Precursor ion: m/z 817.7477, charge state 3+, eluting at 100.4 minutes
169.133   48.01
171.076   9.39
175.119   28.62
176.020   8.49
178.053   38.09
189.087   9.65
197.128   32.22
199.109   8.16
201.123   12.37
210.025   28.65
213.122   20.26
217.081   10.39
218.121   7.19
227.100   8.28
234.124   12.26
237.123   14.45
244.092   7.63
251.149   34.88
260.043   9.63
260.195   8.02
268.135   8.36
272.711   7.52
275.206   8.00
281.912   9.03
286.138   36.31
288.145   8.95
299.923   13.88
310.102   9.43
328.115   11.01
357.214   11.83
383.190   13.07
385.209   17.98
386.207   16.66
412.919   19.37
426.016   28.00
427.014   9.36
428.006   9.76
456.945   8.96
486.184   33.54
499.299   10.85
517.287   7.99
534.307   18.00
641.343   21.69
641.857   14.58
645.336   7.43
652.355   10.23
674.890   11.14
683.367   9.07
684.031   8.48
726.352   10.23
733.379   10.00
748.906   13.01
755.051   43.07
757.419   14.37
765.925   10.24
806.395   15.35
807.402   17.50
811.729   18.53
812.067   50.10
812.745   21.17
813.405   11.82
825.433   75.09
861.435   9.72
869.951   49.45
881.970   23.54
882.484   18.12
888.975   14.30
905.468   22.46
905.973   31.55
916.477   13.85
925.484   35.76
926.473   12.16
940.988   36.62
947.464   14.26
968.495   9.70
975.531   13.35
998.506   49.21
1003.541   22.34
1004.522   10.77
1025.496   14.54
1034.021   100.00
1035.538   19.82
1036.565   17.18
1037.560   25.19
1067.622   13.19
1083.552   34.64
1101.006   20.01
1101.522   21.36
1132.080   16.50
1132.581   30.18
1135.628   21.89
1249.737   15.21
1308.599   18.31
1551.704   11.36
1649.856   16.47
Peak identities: y1 at 175.119, y8^2 at 534.307, y14^2 at 869.951, y15^2 at 905.468, y16^2 at 940.988, y17^2 at 998.506, y18^2 at 1034.021, y19^2 at 1083.552, y20^2 at 1132.080, y20^3 at 755.051, b2 at 189.087, b3 at 286.138, b4 at 385.209, y14-NH3^2 at 861.435, y18-NH3^2 at 1025.496, b2-H2O at 171.076, a4 at 357.214, precursor-NH3^3 at 812.067, internal PVAD at 383.190, y15^2 13C at 905.973, y20^2 13C at 1132.581
Sequence: TSPVADAAGWVDVDKETLQHRR
P(correct): 0.90
PTMs: none; Calculated monoisotopic mass: 2450.2302 Da; Matched intensity: 34%; Bond coverage: 9 of 21; Source protein: Sulfide:quinone oxidoreductase, mitochondrial (SQOR, Q9Y6N5); Residues the ladder does not order: T1-S2, G9-D14, K15-R21

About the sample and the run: The study covers Homo sapiens and Mus musculus. Peptides were produced with trypsin as the protease. The instrument was Q Exactive.